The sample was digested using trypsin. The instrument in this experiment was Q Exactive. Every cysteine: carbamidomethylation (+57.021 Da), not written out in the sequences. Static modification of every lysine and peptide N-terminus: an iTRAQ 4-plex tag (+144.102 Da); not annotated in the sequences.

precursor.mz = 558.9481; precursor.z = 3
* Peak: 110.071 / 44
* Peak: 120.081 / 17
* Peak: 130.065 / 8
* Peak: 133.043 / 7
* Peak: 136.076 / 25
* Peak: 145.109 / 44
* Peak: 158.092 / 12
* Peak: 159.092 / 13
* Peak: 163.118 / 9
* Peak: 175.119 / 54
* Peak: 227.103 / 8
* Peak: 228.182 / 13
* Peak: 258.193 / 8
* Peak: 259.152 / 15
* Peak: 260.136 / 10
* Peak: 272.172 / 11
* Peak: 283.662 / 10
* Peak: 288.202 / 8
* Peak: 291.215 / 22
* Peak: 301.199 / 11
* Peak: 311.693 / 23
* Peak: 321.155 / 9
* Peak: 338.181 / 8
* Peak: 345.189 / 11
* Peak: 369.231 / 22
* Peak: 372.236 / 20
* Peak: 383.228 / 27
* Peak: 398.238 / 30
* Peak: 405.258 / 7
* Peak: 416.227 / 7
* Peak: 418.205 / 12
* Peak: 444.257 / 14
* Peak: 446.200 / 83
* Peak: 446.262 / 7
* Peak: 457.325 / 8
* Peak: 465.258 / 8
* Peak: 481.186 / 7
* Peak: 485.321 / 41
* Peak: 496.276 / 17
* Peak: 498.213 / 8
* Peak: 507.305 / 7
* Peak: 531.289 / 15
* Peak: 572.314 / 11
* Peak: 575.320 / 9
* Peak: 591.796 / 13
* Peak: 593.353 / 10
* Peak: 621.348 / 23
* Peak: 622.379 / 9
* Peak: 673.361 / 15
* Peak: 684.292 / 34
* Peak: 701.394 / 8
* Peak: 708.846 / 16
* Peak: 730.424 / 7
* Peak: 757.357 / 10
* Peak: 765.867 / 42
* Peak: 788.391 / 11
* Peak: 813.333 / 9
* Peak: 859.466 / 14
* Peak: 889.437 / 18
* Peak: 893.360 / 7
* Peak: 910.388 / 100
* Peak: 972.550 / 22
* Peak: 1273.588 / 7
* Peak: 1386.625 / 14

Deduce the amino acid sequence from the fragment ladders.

With a charge of 3+, the precursor at m/z 558.9481 amounts to 1673.822 Da as a neutral molecule.

Starting from water plus a proton (19.018), the y series reads from the C-terminus:
y1 175.119: +156.101 = R
y2 338.181: +163.062 = Y
y3 498.213: +160.032 = C(+57.02)
y4 684.292: +186.079 = W
y5 813.333: +129.041 = E
y6 910.388: +97.055 = P
Whole peptide (MH+) minus the last y ion: 764.44 = residues left unassigned

Partial sequence: [gap 764.44]PEWCYR.

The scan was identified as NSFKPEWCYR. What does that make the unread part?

764.44: [iTRAQ4plex]-NSFK[iTRAQ4plex], 764.442 by calculation
The peptide's calculated mass is 1673.823 Da.

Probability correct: 99%
Fragment annotation:
120.081: imm F
133.043: imm C(cam)
136.076: imm Y
145.109: intact tag
158.092: y1-NH3
159.092: imm W
175.119: y1
259.152: b1
321.155: y2-NH3
338.181: y2
383.228: b4^2
465.258: a3
481.186: y3-NH3
496.276: b6^2
498.213: y3
507.305: SFK internal
591.796: y7^2
684.292: y4
708.846: y9^2
813.333: y5
893.360: y6-NH3
910.388: y6